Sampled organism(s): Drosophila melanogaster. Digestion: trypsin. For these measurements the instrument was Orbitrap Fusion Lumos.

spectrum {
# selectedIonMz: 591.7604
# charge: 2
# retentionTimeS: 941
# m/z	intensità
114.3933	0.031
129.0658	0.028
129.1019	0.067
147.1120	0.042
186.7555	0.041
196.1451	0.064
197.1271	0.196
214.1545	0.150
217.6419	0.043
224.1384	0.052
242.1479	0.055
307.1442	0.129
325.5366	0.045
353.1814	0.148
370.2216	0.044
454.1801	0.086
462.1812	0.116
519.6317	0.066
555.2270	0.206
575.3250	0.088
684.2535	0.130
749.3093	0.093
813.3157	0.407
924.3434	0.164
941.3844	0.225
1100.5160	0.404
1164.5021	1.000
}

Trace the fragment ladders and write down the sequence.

For the precursor at m/z 591.7604 in charge state 2+, the neutral mass is 1181.506 Da.

Starting from water plus a proton (19.018), the y series reads from the C-terminus:
y1 147.1120: +128.0942 = K
y2 307.1442: +160.0322 = C(+57.02)
y3 454.1801: +147.0359 = M(+15.99)
y4 555.2270: +101.0469 = T
y6 813.3157: +258.0887 = a mass that would fit E + E
y7 941.3844: +128.0687 = Q
Going from the last y ion to the whole peptide (MH+): 241.13 = possibly L/I + Q (order not shown)

Putting the steps together: {241.13}Q{258.0887}TM[Oxidation]C[Carbamidomethyl]K. This is not a full sequence.

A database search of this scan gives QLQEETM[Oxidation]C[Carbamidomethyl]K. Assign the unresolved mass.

The gap of 241.13 is QL, calculated 241.143.
The gap of 258.0887 is EE, calculated 258.085.
The whole peptide comes to 1181.506 Da, against 1181.506 measured.

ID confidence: 99%
Annotation: 129.1019: y1-H2O; 147.1120: y1; 214.1545: a2; 224.1384: b2-H2O; 242.1479: b2; 307.1442: y2; 353.1814: b3-NH3; 454.1801: y3; 462.1812: y7-H2O++; 555.2270: y4; 813.3157: y6; 924.3434: y7-NH3; 941.3844: y7